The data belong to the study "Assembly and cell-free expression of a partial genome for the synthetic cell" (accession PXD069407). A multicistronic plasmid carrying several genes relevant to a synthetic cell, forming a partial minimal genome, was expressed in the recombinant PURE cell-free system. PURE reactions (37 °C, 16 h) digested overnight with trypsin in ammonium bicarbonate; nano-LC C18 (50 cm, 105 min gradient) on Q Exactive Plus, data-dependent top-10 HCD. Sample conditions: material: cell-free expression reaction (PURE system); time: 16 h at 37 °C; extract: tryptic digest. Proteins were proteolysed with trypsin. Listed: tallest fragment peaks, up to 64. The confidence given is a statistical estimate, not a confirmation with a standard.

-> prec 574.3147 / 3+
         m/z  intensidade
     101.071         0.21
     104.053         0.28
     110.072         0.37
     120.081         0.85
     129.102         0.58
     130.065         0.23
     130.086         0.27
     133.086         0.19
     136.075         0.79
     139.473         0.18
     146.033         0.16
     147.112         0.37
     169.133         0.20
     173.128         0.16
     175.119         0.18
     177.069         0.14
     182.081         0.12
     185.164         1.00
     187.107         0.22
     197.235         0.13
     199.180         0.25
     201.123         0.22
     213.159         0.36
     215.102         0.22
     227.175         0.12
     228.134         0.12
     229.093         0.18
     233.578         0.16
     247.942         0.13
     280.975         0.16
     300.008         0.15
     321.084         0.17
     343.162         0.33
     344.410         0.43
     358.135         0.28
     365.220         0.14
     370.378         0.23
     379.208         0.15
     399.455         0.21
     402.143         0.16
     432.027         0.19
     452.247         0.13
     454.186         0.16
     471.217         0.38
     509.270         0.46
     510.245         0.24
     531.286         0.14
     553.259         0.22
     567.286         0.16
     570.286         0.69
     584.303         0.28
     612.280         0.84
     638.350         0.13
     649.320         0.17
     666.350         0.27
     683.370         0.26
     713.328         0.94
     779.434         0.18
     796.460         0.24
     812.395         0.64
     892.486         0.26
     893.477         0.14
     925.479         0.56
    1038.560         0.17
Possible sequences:
- VLNNEIILVTCGSAFK 0.99
Mods: none | Molecular formula: C77H129N19O23S | Share of listed intensity explained: 58% | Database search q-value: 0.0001
Annotated peaks: 120.08 is immonium F, 129.10 is y1-H2O, 130.09 is y1-NH3, 147.11 is y1, 173.13 is internal-VT-CO, 185.16 is a2, 199.18 is internal-II-CO, 201.12 is internal-VT, 213.16 is b2, 227.18 is internal-II, 228.13 is internal-LN, 229.09 is internal-NN, 358.14 is internal-NNE, 365.22 is y3, 452.25 is y4, 471.22 is internal-LNNE, 509.27 is y5, 553.26 is b5-NH3, 570.29 is b5, 612.28 is y6, 666.35 is b6-NH3, 683.37 is b6, 713.33 is y7, 779.43 is b7-NH3, 796.46 is b7, 812.40 is y8, 925.48 is y9, 1038.56 is y10